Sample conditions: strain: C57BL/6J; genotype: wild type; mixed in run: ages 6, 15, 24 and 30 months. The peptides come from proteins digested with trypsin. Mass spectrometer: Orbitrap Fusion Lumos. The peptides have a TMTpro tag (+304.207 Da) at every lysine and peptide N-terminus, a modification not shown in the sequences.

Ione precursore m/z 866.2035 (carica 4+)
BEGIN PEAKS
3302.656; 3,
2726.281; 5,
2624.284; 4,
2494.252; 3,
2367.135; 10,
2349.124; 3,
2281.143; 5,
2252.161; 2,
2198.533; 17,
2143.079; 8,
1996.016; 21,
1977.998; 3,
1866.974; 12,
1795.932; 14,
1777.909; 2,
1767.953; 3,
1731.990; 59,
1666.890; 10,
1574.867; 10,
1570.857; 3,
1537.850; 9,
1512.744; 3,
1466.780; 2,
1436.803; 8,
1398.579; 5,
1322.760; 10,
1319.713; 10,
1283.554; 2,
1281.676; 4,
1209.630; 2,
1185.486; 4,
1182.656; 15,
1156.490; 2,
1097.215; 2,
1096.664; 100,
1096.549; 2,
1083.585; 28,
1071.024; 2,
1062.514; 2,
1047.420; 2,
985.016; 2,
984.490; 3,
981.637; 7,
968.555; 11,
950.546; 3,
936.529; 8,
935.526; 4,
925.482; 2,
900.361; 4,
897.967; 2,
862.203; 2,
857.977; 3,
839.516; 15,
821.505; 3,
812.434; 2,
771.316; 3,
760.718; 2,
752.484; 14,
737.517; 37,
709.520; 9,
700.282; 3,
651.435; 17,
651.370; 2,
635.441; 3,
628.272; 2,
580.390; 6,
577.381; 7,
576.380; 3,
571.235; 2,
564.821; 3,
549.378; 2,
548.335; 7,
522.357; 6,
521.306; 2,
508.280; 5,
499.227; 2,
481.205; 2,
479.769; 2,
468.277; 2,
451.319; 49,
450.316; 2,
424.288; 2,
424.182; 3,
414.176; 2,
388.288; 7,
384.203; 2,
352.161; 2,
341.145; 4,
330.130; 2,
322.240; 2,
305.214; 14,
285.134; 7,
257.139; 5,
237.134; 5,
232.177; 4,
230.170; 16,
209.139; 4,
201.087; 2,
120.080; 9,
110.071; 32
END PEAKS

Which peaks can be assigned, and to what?
451.319 = y_1 | 651.435 = y_3 | 752.484 = y_4 | 839.516 = y_5 | 968.555 = y_6 | 1083.585 = y_7 | 1182.656 = y_8 | 1319.713 = y_9 | 1466.780 = y_10 | 737.517 = b_1 | 981.637 = b_3 | 1096.664 = b_4 | 1322.760 = b_6 | 1436.803 = b_7 | 1537.850 = b_8 | 1666.890 = b_9 | 1795.932 = b_10 | 1866.974 = b_11 | 1996.016 = b_12 | 2143.079 = b_13 | 760.718 = b_14^3 | 2494.252 = b_16 | 821.505 = y_5-18 | 950.546 = y_6-18 | 2349.124 = y_18-17 | 1777.909 = b_10-18 | 925.482 = b_11-17^2 | 1977.998 = b_12-18 | 709.520 = a_1 | 201.087 = EA internal | 209.139 = HV-28 internal | 237.134 = HV internal | 257.139 = FH-28 internal | 285.134 = FH internal | 330.130 = EEA internal | 341.145 = PEN internal | 352.161 = HVD internal | 384.203 = FHV internal | 414.176 = EFH internal | 481.205 = HVDE internal | 499.227 = FHVD internal | 571.235 = PENTE internal | 700.282 = PENTEE internal | 110.071 = imm(H) | 120.080 = imm(F) | 305.214 = cleaved tag

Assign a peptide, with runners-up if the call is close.
#1 KPFDPENTEEAEFHVDESTTVK - confident, 99%

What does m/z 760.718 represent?
m/z 760.718 corresponds to b_14^3, i.e. the first 14 residues (KPFDPENTEEAEFH), charge 3+.

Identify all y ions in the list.
y1, y3, y4, y5, y6, y7, y8, y9 and y10.

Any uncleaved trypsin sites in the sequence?
Count: 0.

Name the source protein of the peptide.
Alpha-1-antitrypsin 1-1 (Serpina1a, P07758), residues 214 to 235 (other genes whose proteins hold it: 1).